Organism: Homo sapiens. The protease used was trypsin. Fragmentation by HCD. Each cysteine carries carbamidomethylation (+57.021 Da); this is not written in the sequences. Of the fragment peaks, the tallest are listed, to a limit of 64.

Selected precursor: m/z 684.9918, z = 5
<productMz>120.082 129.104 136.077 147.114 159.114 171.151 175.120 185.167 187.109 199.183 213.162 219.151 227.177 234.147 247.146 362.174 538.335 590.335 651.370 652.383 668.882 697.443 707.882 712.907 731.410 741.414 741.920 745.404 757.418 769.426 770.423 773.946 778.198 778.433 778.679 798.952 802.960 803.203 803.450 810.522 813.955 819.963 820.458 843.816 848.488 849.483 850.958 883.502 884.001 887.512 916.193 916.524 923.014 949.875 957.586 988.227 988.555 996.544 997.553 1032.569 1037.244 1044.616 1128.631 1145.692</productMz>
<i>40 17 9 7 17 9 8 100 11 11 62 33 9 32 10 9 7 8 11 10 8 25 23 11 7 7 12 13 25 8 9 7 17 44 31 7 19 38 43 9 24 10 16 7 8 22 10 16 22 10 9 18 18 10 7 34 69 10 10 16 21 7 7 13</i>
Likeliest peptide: LVVFDTSLQVKKAFFALVTNGVRAAPLWDSK, probability 90%
Mods: none
Chemical formula: C161H254N40O42
Calculated mass: 3419.8969 Da
Error: +7.5 ppm
Intensity explained: 47%
Bond coverage: 13 of 30
Protein match: 5'-AMP-activated protein kinase subunit gamma-1 (PRKAG1, P54619)
Residues: 48-78
Species: Homo sapiens
Fragment matches: [(147.114, "y1"), (234.147, "y2"), (707.882, "y13 2+"), (757.418, "y14 2+"), (813.955, "y15 2+"), (849.483, "y16 2+"), (923.014, "y17 2+"), (996.544, "y18 2+"), (916.193, "y25 3+"), (949.875, "y26 3+"), (988.227, "y27 3+"), (1037.244, "y28 3+"), (213.162, "b2"), (129.104, "y1-H2O"), (185.167, "a2"), (362.174, "internal VFD"), (120.082, "imm(F)"), (916.524, "y25 3+ isotope"), (988.555, "y27 3+ isotope")]